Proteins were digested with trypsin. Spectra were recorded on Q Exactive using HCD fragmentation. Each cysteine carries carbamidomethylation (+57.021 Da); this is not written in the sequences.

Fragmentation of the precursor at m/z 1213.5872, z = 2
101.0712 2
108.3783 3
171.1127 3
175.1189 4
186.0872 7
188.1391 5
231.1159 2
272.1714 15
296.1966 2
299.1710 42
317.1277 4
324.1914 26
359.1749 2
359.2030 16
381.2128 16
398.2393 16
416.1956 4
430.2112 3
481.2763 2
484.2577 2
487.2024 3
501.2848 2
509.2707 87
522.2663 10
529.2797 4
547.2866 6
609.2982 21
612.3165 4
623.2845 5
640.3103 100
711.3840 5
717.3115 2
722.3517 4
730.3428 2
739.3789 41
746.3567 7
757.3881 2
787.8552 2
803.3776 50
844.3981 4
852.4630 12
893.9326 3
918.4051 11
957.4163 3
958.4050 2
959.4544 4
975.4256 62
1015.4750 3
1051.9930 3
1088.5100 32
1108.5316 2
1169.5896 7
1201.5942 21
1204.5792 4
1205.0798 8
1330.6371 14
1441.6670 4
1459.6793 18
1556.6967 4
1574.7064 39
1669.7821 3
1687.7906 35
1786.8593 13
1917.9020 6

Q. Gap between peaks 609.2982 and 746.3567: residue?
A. Spacing 137.0585 -> histidine (H), residue mass 137.0589.

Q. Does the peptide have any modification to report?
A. Yes (cyclisation to pyroglutamate on the N-terminus).

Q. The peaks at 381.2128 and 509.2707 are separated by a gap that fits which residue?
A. The residue matching the gap of 128.0579 is glutamine (Q), residue mass 128.0586.

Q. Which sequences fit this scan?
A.
  (pyro)-QVLGQMVIDEELLGDGHSYSPR (99%)

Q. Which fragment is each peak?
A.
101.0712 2 imm(Q)
108.3783 3 ?
171.1127 3 internal LG
175.1189 4 y1
186.0872 7 internal GQ
188.1391 5 ?
231.1159 2 internal MV
272.1714 15 y2
296.1966 2 a3
299.1710 42 internal LGQ
317.1277 4 internal GQM
324.1914 26 b3
359.1749 2 internal QMV
359.2030 16 y3
381.2128 16 b4
398.2393 16 internal VLGQ
416.1956 4 internal GQMV
430.2112 3 internal LGQM
481.2763 2 a5
484.2577 2 ?
487.2024 3 internal IDEE
501.2848 2 ?
509.2707 87 b5
522.2663 10 y4
529.2797 4 ?
547.2866 6 ?
609.2982 21 y5
612.3165 4 a6
623.2845 5 b6-NH3
640.3103 100 b6
711.3840 5 a7
717.3115 2 ?
722.3517 4 b7-NH3
730.3428 2 y13(2+)
739.3789 41 b7
746.3567 7 y6
757.3881 2 ?
787.8552 2 y14(2+)
803.3776 50 y7
844.3981 4 y15(2+)
852.4630 12 b8
893.9326 3 y16(2+)
918.4051 11 y8
957.4163 3 y9-H2O
958.4050 2 y9-NH3
959.4544 4 y17(2+)
975.4256 62 y9
1015.4750 3 ?
1051.9930 3 y19(2+)
1088.5100 32 y10
1108.5316 2 y20(2+)
1169.5896 7 ?
1201.5942 21 y11
1204.5792 4 precursor-H2O(2+)
1205.0798 8 precursor-NH3(2+)
1330.6371 14 y12
1441.6670 4 y13-H2O
1459.6793 18 y13
1556.6967 4 y14-H2O
1574.7064 39 y14
1669.7821 3 y15-H2O
1687.7906 35 y15
1786.8593 13 y16
1917.9020 6 y17

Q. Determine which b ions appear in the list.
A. b3, b4, b5, b6, b7 and b8.

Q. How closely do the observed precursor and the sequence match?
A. By calculation the m/z is 1213.5865, which means an error of +0.6 ppm.